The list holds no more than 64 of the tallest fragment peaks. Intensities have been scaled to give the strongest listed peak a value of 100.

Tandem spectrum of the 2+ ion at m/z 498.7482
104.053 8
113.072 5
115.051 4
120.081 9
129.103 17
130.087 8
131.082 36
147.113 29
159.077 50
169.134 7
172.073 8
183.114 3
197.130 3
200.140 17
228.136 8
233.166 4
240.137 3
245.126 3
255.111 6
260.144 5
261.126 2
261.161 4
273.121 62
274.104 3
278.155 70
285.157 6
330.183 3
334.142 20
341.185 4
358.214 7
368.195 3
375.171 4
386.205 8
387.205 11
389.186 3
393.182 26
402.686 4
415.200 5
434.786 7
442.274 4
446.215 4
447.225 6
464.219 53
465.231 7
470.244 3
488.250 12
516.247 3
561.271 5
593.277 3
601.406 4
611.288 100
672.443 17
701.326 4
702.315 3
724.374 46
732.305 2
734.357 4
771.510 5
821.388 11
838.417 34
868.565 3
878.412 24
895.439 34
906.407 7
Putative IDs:
1. TGNLFADMK (0.99)
Modified residues: none | Chemical formula: C43H69N11O14S | Theoretical neutral mass: 995.4746 Da | Error: +7.2 ppm | Protein match: Heterodisulfide reductase subunit C (SAMN02745219_00998, A0A1M6DTW5) | Neutral mass: 995.482 Da | Order not shown by the fragments: none
Fragment ions:
imm(M): 104.05
imm(F): 120.08
y1-H2O: 129.10
y1-NH3: 130.09
a2: 131.08
y1: 147.11
b2: 159.08
int. GN: 172.07
int. NL-CO: 200.14
int. NL: 228.14
int. LF-CO: 233.17
a3: 245.13
b3-H2O: 255.11
y2-H2O: 260.14
y2-NH3: 261.13
int. LF: 261.16
b3: 273.12
y2: 278.16
int. GNL: 285.16
int. FAD: 334.14
b4-H2O: 368.20
y3-H2O: 375.17
b4: 386.21
y3: 393.18
int. LFAD: 447.23
y4: 464.22
b5-NH3: 516.25
y5-H2O: 593.28
y5: 611.29
b7-H2O: 701.33
b7-NH3: 702.32
y6: 724.37
y7-NH3: 821.39
y7: 838.42
y8-NH3: 878.41
y8: 895.44

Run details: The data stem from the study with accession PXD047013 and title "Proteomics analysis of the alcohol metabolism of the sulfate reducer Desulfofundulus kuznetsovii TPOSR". The sample was obtained from Desulfofundulus sp. TPOSR. Sample details: strain: TPOSR (DSM 110707); genome: GCF_011393055.1; material: cells; treatment: lactate (20 mM) as electron donor; time: mid-exponential phase. Peptides were produced with trypsin as the protease. Fragmentation by HCD; spectra measured on Orbitrap Exploris 480.